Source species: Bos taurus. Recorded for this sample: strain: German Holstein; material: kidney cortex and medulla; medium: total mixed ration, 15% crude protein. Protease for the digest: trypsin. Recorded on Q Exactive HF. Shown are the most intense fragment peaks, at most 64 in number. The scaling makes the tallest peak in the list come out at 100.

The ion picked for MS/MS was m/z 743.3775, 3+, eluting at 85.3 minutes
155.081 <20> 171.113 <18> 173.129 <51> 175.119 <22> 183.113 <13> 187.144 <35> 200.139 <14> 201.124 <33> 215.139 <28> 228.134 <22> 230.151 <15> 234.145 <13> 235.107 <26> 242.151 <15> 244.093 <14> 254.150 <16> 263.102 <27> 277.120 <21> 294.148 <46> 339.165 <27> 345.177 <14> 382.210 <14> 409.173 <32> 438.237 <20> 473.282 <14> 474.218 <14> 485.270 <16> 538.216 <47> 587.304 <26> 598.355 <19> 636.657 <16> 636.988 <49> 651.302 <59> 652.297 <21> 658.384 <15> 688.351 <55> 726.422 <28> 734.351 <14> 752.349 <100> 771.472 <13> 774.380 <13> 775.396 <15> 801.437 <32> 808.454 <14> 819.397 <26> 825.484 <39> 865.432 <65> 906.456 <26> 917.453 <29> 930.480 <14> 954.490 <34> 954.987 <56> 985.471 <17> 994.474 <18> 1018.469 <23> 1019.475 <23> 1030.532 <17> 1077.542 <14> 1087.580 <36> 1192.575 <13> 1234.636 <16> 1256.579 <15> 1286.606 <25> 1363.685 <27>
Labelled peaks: 230.151 (y2-CH4SO) | 277.120 (y2-NH3) | 294.148 (y2) | 345.177 (y3-CH4SO) | 409.173 (y3) | 474.218 (y4-CH4SO) | 485.270 (b4) | 538.216 (y4) | 587.304 (y5-CH4SO) | 598.355 (b5) | 651.302 (y5) | 688.351 (y6-CH4SO) | 726.422 (b6) | 734.351 (y6-H2O) | 752.349 (y6) | 801.437 (y7-CH4SO) | 808.454 (b7-NH3) | 825.484 (b7) | 865.432 (y7) | 930.480 (y8-CH4SO) | 985.471 (y16-NH3 2+) | 994.474 (y8) | 1077.542 (y9-CH4SO) | 1087.580 (b9) | 1192.575 (y10-CH4SO) | 1234.636 (b10) | 1256.579 (y10) | 1363.685 (b11)
Sequences that fit:
1) IKENIQVFDFELTLEDM(ox)K (99%)
Modifications: oxidation on M17; Elemental formula: C100H158N22O33S; Matched intensity: 50%; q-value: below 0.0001; Source protein: NADP-dependent oxidoreductase domain-containing protein (LOC527068, M0QW04); Residues: 277-294; Organism: Bos taurus; Residues whose order the peaks leave open: I1-N4, M17-K18